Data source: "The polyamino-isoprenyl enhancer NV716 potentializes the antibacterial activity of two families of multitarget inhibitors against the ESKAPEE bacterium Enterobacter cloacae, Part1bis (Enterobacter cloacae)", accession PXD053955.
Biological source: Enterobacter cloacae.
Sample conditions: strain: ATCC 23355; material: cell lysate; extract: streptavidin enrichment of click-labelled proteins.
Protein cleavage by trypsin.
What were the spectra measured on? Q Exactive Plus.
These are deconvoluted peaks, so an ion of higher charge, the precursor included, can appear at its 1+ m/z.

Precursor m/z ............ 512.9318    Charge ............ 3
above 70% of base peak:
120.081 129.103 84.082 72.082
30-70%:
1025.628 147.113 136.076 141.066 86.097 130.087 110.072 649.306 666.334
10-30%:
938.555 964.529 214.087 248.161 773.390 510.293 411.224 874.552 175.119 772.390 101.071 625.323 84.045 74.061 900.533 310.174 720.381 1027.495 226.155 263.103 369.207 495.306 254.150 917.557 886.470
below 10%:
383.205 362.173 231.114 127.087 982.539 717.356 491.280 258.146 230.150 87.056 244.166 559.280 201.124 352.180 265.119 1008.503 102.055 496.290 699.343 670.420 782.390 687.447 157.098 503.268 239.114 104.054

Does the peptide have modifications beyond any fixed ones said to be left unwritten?
Nope.

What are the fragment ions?
y1 +K = 147.113 | y1(2+) = 74.061 | y2 +T = 248.161 | y3 +Y = 411.224 | y4 +V = 510.293 | y5 +D = 625.323 | y6 +F = 772.390 | b2 +KT = 230.150 | b6 = 666.334 | b7(2+) +V = 383.205 | b9 +FD = 1027.495 | y1-H2O = 129.103 | y1-NH3 = 130.087 | b6-NH3 = 649.306 | GV internal = 157.098 | TH internal = 239.114 | FD internal = 263.103 | YT internal = 265.119 | VFD internal = 362.173 | imm. V = 72.082 | imm. Q-NH3 = 84.045 | imm. K-NH3 = 84.082 | imm. N = 87.056 | imm. Q = 101.071 | imm. H = 110.072 | imm. F = 120.081 | imm. Y = 136.076

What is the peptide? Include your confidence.
KTHNQGVFDVYTK
Estimated confidence: high, 99%

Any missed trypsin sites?
1, located after K1.